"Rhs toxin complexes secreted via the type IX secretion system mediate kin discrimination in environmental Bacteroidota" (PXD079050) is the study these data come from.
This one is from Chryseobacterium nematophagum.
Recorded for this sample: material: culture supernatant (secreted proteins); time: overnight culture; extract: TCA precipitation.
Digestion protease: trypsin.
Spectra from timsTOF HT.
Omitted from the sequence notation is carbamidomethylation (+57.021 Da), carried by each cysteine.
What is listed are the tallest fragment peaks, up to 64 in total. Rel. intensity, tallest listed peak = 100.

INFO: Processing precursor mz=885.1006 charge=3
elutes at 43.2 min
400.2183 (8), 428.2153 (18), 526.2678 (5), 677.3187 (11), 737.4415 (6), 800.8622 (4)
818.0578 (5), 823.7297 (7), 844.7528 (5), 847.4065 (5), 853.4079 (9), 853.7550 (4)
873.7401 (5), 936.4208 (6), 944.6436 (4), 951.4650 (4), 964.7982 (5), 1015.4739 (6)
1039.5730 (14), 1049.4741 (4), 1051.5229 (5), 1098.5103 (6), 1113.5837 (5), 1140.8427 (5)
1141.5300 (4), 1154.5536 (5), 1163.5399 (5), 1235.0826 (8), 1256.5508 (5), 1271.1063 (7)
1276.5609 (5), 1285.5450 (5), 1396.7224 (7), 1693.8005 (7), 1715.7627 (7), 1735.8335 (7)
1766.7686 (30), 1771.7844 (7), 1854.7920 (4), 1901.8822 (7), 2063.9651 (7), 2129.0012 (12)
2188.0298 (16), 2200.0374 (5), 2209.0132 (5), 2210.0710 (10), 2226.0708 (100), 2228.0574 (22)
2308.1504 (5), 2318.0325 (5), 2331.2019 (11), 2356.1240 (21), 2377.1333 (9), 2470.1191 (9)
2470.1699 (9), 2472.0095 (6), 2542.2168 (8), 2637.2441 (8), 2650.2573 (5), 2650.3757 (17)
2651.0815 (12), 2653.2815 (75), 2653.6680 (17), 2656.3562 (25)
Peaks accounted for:
| m/z | ion |
|---|---|
| 400.22 | a4 |
| 428.22 | b4 |
| 737.44 | y7 |
| 823.73 | y22^3+ |
| 847.41 | y23^3+ |
| 1015.47 | y18^2+ |
| 1039.57 | y10 |
| 1235.08 | y22^2+ |
| 1396.72 | y13 |
| 2129.00 | y19 |
| 2200.04 | b20 |
| 2226.07 | y20 |
| 2653.28 | prec |
Best hit: IANEPVENCMVIEDSTNGILAAHR
ID confidence: 0.90
Chemical formula: C110H181N33O39S2 | Error: +6.2 ppm | Intensity explained: 39% | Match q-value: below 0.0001 | Protein: HAD family phosphatase (D1632_06945, A0A3M7L9F1) | Position in protein: 156-179 | Observed mass: 2652.280 Da | Order taken from the database: N3-E4, E7-V11, I12-D14, S15-N17, G18-L20, A21-R24